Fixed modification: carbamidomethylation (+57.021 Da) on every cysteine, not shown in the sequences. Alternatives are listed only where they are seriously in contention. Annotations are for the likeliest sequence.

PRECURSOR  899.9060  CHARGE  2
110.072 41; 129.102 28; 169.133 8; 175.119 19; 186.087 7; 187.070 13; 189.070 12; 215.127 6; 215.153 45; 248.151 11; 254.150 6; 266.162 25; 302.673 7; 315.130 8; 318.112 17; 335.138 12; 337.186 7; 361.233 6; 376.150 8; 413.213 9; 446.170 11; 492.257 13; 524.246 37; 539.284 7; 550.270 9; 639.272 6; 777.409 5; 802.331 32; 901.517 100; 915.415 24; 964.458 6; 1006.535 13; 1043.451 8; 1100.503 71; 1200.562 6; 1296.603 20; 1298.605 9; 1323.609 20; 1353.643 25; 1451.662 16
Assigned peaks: y9 = 1100.503; y4 = 524.246; y6 = 802.331; y12 = 1353.643; y7 = 915.415; y1 = 175.119; b3 = 318.112; b2 = 189.070; b4 = 446.170; GEQ internal = 315.130; y5 = 639.272; GPV internal = 254.150
Proposed peptides:
  MGEQGPVGQIYDGYER (very strong, 99%)
Mods: none
Calculated monoisotopic mass: 1797.7992 Da
Explained intensity: 37%
Protein match: C3H1-type domain-containing protein (LOC100841804, A0A2K2CJA2)
Residues: 423-438
Taxon: Brachypodium distachyon
Precursor neutral mass: 1797.797 Da
Order not fixed by the main ion series: M1-G2, G5-V7, G8-Q9, G13-E15

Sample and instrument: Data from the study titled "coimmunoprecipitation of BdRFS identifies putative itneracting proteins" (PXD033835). Origin (species): Brachypodium distachyon. Recorded for this sample: material: leaf; health: healthy; extract: co-immunoprecipitation eluate, in-gel trypsin digest. Protease for the digest: trypsin. MS used: Q Exactive HF. Where isotope peaks gave a fragment's charge, it was converted to its singly charged m/z.